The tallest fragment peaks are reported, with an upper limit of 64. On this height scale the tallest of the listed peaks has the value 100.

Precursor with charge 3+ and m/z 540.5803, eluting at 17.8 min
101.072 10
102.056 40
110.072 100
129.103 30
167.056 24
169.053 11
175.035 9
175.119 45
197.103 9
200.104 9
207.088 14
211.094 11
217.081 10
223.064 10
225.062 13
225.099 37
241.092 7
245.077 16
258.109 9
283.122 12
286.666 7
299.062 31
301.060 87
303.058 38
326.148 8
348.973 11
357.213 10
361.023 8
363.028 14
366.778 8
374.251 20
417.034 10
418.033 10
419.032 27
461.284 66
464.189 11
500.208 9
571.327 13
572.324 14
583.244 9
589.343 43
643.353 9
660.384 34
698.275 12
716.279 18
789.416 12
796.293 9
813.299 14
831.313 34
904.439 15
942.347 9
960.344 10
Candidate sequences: {"HSTSSTDDEAQSAKR": 0.99}
PTMs: none
Elemental formula: C62H102N22O29
Calculated monoisotopic mass: 1618.7183 Da
Matched intensity: 61%
Order taken from the database: H1-S2, T6-D7, A13-K14
Marked peaks:
imm Q: 101.07
imm E: 102.06
imm H: 110.07
y(1): 175.12
a(2): 197.10
int. AQ: 200.10
b(2)-H2O: 207.09
int. TD: 217.08
b(2): 225.10
int. DE: 245.08
y(5)-NH3²⁺: 286.67
b(3): 326.15
y(3): 374.25
y(4): 461.28
b(5): 500.21
y(5)-H2O: 571.33
y(5)-NH3: 572.32
b(6)-H2O: 583.24
y(5): 589.34
y(6)-NH3: 643.35
y(6): 660.38
b(7)-H2O: 698.28
b(7): 716.28
y(7): 789.42
b(8)-H2O: 813.30
b(8): 831.31
y(8): 904.44
b(9)-H2O: 942.35
b(9): 960.34

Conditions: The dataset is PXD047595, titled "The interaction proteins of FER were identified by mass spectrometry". The sample was taken from Arabidopsis thaliana. Immunoprecipitation-mass spectrometry was used to identify proteins interacting with the receptor-like kinase FERONIA in Arabidopsis, using FER-GFP transgenic plants. A control pull-down was compared with FER-GFP pull-downs at 0 h and 6 h. Proteolysis was carried out with trypsin. Fragmentation by HCD; spectra measured on Q Exactive Plus.